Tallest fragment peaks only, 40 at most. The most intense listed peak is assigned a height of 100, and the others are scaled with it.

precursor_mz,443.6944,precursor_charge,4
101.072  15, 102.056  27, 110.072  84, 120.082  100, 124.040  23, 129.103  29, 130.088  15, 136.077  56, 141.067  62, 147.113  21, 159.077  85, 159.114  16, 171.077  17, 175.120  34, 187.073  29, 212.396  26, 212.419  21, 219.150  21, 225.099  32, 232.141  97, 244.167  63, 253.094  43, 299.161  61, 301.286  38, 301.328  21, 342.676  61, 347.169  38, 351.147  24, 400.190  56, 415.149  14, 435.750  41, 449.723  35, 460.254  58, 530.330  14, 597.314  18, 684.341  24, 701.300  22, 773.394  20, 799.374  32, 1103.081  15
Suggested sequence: GEDHC[Carbamidomethyl]QFVDSHLDGR
Assignment confidence: 0.99
Mods: carbamidomethylation on C5; Monoisotopic mass: 1770.7380 Da; Intensity explained: 62%; Bond coverage: 9 of 14; Protein: Fibronectin type III domain-containing protein 1 (FNDC1, Q4ZHG4); Organism: Homo sapiens; Neutral mass: 1770.748 Da; Order not shown by the fragments: G1-E2, D3-F7
Assigned peaks:
175.120,y1+
232.141,y2+
347.169,y3+
460.254,y4+
597.314,y5+
299.161,y5++
684.341,y6+
342.676,y6++
799.374,y7+
400.190,y7++
449.723,y8++
187.073,b2+
159.077,a2+
225.099,internal SH
253.094,internal DH
101.072,imm. Q
102.056,imm. E
110.072,imm. H
120.082,imm. F

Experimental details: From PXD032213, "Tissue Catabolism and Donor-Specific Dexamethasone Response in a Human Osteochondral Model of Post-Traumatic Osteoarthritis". The sample comes from Homo sapiens. Sample conditions: material: explant culture medium; clinical group: normal (Collins grade 0-1); treatment: no treatment; time: pooled medium days 3-21; medium: low-glucose phenol red-free DMEM. The proteins underwent trypsin digestion. Which instrument and fragmentation? Q Exactive HF-X and HCD.